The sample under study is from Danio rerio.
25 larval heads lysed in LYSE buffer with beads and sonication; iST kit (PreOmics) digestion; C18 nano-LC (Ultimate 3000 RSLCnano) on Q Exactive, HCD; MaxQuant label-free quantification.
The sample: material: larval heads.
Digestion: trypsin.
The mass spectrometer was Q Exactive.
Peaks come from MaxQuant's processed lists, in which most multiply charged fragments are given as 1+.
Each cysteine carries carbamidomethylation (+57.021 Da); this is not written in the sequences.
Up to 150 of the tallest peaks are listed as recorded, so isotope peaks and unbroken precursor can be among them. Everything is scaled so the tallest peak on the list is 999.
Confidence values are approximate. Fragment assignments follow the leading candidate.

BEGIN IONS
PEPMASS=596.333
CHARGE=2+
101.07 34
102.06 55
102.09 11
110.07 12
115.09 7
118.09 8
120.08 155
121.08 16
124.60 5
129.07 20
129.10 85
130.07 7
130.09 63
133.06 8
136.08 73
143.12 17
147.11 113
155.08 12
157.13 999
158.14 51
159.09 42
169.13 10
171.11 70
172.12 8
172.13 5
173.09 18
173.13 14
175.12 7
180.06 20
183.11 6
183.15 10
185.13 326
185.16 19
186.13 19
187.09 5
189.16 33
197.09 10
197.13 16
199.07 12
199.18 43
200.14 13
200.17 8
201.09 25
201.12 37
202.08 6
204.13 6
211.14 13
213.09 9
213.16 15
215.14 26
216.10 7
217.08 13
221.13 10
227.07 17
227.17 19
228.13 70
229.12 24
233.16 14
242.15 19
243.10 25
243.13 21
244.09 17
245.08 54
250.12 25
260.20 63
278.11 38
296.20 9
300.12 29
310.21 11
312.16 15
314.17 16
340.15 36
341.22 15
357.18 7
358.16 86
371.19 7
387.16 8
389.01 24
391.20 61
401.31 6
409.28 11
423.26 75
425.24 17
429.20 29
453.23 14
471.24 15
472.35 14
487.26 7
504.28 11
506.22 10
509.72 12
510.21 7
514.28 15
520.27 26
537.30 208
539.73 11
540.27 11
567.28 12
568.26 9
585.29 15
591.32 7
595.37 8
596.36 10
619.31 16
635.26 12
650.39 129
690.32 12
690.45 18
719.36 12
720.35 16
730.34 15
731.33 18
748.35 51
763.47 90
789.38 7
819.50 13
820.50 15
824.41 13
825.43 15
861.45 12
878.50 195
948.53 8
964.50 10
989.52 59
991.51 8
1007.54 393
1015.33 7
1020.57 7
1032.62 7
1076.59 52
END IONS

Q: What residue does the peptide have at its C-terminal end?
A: That is lysine (K).

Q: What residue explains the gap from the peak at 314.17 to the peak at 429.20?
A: The separation is 115.03, consistent with aspartate (D) at residue mass 115.03.

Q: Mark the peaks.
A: 147.11 = y1 +K | 260.20 = y2 +L | 423.26 = y3 +Y | 537.30 = y4 +N | 650.39 = y5 +I | 763.47 = y6 +L | 878.50 = y7 +D | 1007.54 = y8 +E | 185.13 = b2 +AI | 314.17 = b3 +E | 429.20 = b4 +D | 129.10 = y1-18 | 130.09 = y1-17 | 520.27 = y4-17 | 989.52 = y8-18 | 157.13 = a2 | 199.18 = internal LI-28 | 200.14 = internal IN-28 | 201.12 = internal DL-28 | 215.14 = internal IE-28 | 217.08 = internal ED-28 | 227.07 = internal ED-18 | 227.17 = internal LI | 228.13 = internal IN | 229.12 = internal DL | 243.13 = internal IE | 245.08 = internal ED | 250.12 = internal NY-28 | 278.11 = internal NY | 340.15 = internal IED-18 | 341.22 = internal LIN | 358.16 = internal IED | 391.20 = internal INY | 471.24 = internal IEDL | 504.28 = internal LINY | 102.06 = imm. E | 136.08 = imm. Y | 158.14 = a2 M+1 | 186.13 = b2 M+1

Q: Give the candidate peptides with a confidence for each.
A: {"AIEDLINYLK": "99%"}